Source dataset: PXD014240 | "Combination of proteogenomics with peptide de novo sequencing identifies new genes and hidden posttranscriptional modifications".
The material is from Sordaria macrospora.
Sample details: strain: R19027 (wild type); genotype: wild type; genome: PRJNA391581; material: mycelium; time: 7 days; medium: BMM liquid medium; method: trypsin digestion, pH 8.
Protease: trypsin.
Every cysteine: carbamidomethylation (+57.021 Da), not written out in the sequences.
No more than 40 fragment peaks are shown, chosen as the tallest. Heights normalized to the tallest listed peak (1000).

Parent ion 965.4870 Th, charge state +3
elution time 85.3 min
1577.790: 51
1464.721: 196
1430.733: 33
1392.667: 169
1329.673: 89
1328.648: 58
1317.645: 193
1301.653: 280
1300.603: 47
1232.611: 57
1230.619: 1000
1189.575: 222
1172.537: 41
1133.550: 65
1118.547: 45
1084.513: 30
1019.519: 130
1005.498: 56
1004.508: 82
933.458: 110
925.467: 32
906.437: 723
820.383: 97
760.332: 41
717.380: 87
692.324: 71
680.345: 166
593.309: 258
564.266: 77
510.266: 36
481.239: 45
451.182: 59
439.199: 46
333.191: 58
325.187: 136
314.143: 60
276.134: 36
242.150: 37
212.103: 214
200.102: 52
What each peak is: {"200.102": "internal AQ", "212.103": "internal PN", "242.150": "internal IQ", "325.187": "internal PNL", "333.191": "y(2)", "451.182": "b(4)", "510.266": "y(8)++", "564.266": "b(5)", "593.309": "y(4)", "680.345": "y(5)", "692.324": "b(6)", "760.332": "internal PESPYW", "820.383": "b(7)", "906.437": "y(7)", "933.458": "b(8)", "1004.508": "b(9)", "1019.519": "y(8)", "1118.547": "b(10)", "1133.550": "y(9)", "1189.575": "b(11)", "1230.619": "y(10)", "1300.603": "b(12)-NH3", "1301.653": "y(11)", "1317.645": "b(12)", "1430.733": "b(13)", "1464.721": "y(12)", "1577.790": "y(13)"}
Candidate sequences:
1) YTGEIQQLANAQIYAPNLPESPYWK (confidence 99%)
PTMs: none | Formula: C134H196N32O40 | Theoretical neutral mass: 2893.4287 Da | Precursor error: +3.6 ppm | Cleavages seen: 18 of 24 | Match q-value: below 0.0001 | Species: Sordaria macrospora | Precursor neutral mass: 2893.439 Da | Order taken from the database: Y1-E4, P19-E20, P22-Y23, W24-K25